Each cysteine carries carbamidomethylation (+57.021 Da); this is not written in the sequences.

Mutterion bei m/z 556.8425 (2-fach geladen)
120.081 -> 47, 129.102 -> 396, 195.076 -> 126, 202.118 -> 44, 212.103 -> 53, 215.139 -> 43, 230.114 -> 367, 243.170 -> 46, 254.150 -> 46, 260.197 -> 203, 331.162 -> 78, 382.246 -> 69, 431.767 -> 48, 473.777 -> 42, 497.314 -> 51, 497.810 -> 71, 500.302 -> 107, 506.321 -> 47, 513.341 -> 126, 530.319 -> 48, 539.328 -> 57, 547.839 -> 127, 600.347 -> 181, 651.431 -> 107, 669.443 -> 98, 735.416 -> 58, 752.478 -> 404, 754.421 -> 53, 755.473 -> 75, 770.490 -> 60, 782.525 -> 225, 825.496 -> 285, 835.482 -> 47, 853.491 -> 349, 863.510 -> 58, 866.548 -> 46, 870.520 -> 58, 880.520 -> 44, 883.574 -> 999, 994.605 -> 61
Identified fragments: 260.197 is y(2) +KL; 513.341 is y(5) +PGV; 669.443 is y(6) +R; 782.525 is y(7) +L; 883.574 is y(8) +T; 506.321 is y(9)^2+ +Q; 230.114 is b(2) +TQ; 331.162 is b(3) +T; 600.347 is b(5) +LR; 754.421 is b(7) +PG; 853.491 is b(8) +V; 243.170 is y(2)-NH3; 866.548 is y(8)-NH3; 994.605 is y(9)-NH3; 497.314 is y(9)-H2O^2+; 497.810 is y(9)-NH3^2+; 212.103 is b(2)-H2O; 835.482 is b(8)-H2O; 202.118 is a(2); 825.496 is a(8); 547.839 is parent-H2O^2+; 215.139 is internal TL; 254.150 is internal PGV; 382.246 is internal PGVK
Sequence: TQTLRPGVKL [confident, 99%]
Modifications: none
Chemical formula: C49H89N15O14
Calculated monoisotopic mass: 1111.6713 Da
Bond coverage: 7 of 9
Observed mass: 1111.670 Da
Order taken from the database: P6-G7, K9-L10

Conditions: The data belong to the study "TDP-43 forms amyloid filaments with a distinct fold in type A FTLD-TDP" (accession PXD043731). The sample is from Homo sapiens. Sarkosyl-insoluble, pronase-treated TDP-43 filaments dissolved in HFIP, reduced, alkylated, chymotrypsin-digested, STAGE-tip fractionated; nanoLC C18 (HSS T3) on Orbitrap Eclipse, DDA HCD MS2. Peptides were generated by digestion with chymotrypsin. Acquisition details: instrument Orbitrap Eclipse, fragmentation HCD.